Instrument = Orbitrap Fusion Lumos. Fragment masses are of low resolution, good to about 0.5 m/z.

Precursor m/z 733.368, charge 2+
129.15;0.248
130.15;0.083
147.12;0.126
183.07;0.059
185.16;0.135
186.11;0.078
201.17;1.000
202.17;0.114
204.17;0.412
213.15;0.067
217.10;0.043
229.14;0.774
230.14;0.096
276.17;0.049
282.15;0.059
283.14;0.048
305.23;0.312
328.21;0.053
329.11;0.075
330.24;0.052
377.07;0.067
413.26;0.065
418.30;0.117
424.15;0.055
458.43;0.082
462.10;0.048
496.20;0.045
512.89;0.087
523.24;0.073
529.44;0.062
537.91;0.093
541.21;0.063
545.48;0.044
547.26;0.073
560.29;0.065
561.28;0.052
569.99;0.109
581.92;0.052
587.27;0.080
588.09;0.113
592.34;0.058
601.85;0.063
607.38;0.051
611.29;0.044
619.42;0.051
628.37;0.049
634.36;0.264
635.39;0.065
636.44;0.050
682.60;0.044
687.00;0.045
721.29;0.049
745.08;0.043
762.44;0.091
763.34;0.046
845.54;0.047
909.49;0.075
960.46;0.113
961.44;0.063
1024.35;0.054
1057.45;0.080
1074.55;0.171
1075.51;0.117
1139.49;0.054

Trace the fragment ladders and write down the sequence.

At charge 2+, a precursor m/z of 733.368 gives a neutral mass of 1464.721 Da.

Take water plus a proton (19.018) as the start and read the y series from the C-terminus:
y1 147.12: +128.10 = K/Q
y2 204.17: +57.05 = G
y3 305.23: +101.06 = T
y4 418.30: +113.07 = L/I
y5 547.26: +128.96 = E
y6 634.36: +87.10 = S
y7 762.44: +128.08 = K/Q
y8 909.49: +147.05 = maybe F, or M(+15.99)
Subtracting the last y ion from MH+: 556.24 = an unassigned stretch

b series | from N-terminus | start H+ (1.007):
b2 229.14: +228.13 = a gap that could be D + L/I, or E + V, or M + P, or N + N
b3 328.21: +99.07 = V

Joining the ladders at b 328.21 and y 909.49: 229.04 = a gap that could be D + N, or K/Q + T

Partial sequence: <gap 228.13>V<gap 229.04><gap 147.05>(K/Q)SELTG(K/Q). Any L could be I.

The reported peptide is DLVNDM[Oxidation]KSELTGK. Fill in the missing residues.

The gap of 228.13 is DL, calculated 228.111.
The gap of 229.04 is ND, calculated 229.070.
The gap of 147.05 is M[Oxidation], calculated 147.035.
Calculated mass 1464.713 Da; observed 1464.721 Da.

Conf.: confident
Peak labels: {"a2": 201.17, "b2": 229.14, "y2": 204.17, "y3": 305.23, "y6": 634.36, "y1-H2O": 129.15, "y1": 147.12, "y4": 418.30, "y10++": 569.99, "y7": 762.44, "y9++": 512.89, "y8": 909.49, "y5": 547.26, "y6 isotope": 635.39, "b4-H2O": 424.15, "b3": 328.21, "y11++": 619.42, "y7 isotope": 763.34}